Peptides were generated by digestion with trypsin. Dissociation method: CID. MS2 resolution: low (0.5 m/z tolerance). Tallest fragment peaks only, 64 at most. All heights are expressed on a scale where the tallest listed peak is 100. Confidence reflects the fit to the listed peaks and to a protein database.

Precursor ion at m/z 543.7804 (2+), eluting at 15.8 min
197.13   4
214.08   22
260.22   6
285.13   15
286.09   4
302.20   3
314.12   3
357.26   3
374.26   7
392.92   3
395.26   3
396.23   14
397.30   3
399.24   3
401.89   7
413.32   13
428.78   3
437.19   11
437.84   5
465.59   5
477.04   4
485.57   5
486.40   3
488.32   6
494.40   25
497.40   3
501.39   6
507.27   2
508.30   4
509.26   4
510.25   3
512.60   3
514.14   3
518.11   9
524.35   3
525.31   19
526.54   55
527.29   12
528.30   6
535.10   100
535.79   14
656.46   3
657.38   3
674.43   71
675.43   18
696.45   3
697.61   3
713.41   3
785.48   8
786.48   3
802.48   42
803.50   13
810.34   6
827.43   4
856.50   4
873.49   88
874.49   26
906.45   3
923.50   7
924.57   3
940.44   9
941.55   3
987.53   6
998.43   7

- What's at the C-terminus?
  Lysine, K.

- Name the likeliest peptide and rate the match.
  VNAQEGNNLK [0.99]

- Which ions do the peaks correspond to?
  y2 (260.22) | y3 (374.26) | y4 (488.32) | y6 (674.43) | y7 (802.48) | y8 (873.49) | y8 2+ (437.19) | y9 (987.53) | y9 2+ (494.40) | b2 (214.08) | b3 (285.13) | b4 (413.32) | b7 (713.41) | b8 (827.43) | b9 (940.44) | y3-NH3 (357.26) | y7-NH3 (785.48) | y8-NH3 (856.50) | b2-NH3 (197.13) | b4-H2O (395.26) | b4-NH3 (396.23) | b5-H2O (524.35) | b5-NH3 (525.31) | b8-NH3 (810.34) | b9-NH3 (923.50) | precursor-H2O 2+ (535.10) | b4-NH3 isotope (397.30) | y6 isotope (675.43) | y7-NH3 isotope (786.48) | y7 isotope (803.50) | y8 isotope (874.49) | b9-NH3 isotope (924.57) | b9 isotope (941.55)

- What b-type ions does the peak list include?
  b2, b3, b4, b7, b8 and b9.

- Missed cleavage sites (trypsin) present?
  Count: 0.

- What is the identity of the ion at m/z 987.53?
  The annotation at m/z 987.53 is y9, which stands for the last 9 residues (NAQEGNNLK), charge 1+.